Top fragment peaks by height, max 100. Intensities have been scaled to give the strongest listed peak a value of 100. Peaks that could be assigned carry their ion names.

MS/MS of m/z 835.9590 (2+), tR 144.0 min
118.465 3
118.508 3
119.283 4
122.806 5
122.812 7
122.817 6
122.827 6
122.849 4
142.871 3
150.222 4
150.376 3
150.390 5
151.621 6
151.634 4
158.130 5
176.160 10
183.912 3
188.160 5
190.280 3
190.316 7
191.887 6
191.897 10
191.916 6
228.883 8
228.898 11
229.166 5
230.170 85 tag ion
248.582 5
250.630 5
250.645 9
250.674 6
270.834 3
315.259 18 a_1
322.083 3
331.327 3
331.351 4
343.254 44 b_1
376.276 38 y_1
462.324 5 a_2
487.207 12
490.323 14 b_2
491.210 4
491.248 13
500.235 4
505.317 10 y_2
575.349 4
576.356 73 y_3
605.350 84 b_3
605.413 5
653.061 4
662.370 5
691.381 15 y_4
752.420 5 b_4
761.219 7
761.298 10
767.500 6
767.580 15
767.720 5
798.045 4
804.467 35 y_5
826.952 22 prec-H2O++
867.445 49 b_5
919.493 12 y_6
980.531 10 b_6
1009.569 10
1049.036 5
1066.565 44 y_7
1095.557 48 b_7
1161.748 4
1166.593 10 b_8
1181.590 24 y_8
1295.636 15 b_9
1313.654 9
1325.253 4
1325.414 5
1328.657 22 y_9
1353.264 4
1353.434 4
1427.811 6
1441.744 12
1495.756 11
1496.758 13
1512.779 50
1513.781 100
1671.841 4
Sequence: (+229.16)-LFDFDLDAEK(+229.16)
Conf.: confident
Close rivals: none
Mods: a TMT 6/10/11-plex tag on the N-terminus and a TMT 6/10/11-plex tag on K10 | Monoisotopic mass: 1669.8969 Da | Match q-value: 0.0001 | From protein: Phosphoribosylformylglycinamidine synthase subunit PurL (purL, A0A6N2Y8U3) | Residues: 608-617 | Species: Lacticaseibacillus rhamnosus | Order taken from the database: none

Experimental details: The sample derives from Lacticaseibacillus rhamnosus. Sample conditions: strain: BS-Pro-8 (KCTC 15876BP); material: bacterial vesicles (extracellular vesicles and cell-derived vesicles, pooled); method: TMT 6-plex, nano-LC C18, Orbitrap Exploris 480; tmt channels: extracellular vesicles and cell-derived vesicles. The proteins were cleaved with trypsin. Fragmentation | HCD.